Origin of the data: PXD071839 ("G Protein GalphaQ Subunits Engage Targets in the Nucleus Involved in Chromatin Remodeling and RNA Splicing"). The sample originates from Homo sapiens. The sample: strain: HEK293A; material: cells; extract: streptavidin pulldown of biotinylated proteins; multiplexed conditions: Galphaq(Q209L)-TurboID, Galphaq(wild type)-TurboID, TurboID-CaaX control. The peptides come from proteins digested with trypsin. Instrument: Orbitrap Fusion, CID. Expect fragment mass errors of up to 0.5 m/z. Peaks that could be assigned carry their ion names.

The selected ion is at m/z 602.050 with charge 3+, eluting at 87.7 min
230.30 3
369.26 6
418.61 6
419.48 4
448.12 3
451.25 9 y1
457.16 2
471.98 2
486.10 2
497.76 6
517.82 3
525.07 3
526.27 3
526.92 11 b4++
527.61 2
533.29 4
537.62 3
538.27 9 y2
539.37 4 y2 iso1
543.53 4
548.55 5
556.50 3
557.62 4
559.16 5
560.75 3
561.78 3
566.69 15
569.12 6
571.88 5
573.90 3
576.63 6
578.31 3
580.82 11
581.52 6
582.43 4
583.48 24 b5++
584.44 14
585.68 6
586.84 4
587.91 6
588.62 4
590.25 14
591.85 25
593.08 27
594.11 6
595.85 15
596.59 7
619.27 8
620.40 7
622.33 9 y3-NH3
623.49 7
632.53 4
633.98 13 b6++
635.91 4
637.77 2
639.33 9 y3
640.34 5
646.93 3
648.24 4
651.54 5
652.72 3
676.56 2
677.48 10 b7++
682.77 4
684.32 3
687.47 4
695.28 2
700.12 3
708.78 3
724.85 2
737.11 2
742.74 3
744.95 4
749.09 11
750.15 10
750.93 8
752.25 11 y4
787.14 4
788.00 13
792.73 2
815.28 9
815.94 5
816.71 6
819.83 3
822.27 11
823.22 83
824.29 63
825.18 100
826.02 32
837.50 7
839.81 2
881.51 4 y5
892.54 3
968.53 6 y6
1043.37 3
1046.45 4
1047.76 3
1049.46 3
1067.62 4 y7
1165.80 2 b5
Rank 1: (+304.21)-K(+304.21)VSELTSK(+304.21)
Match confidence: high
Elemental formula: C62[13C]21H145N13[15N]6O23
Monoisotopic mass: 1803.1287 Da
Intensity explained: 15%
Bonds covered: 7 of 7
Organism: Homo sapiens
Order not shown by the fragments: none